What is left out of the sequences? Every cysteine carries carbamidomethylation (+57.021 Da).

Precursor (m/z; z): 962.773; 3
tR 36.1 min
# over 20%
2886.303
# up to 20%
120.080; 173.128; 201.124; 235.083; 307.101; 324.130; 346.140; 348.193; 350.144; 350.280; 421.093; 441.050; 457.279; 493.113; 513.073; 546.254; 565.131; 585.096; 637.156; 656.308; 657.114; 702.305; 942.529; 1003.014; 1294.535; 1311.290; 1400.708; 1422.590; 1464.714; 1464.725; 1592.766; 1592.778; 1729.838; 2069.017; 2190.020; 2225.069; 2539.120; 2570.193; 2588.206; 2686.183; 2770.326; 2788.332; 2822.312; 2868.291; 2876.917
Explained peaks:
mz,ion
457.279,y5
942.529,y9
1464.714,y13
1592.778,y15 +GA
1729.838,y16 +H
2069.017,y19 +PEL
2539.120,y23
2686.183,y24 +F
201.124,b2 +TV
348.193,b3 +F
1294.535,b11
1422.590,b13 +GA
2225.069,y21-H3PO4
2588.206,y24-H3PO4
546.254,b5-H2O
173.128,a2
2886.303,precursor
120.080,immonium F
Best hit: TVFSESS(ph)PELHGAPM(ox)YDSERIPAAAK
Conf.: toss-up, 55%
Next best: TVFS(ph)ESSPELHGAPM(ox)YDSERIPAAAK - long shot, 20%; TVFSES(ph)SPELHGAPM(ox)YDSERIPAAAK - long shot, 15%
The fragments leave the site open.

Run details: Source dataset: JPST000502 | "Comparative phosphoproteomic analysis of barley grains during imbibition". Sample conditions: organism: Hordeum vulgare; strain: Golden Promise; material: embryo; extract: phosphopeptide enrichment (HAMMOC, titania). Proteins were subjected to digestion with trypsin. Which instrument? TripleTOF 5600.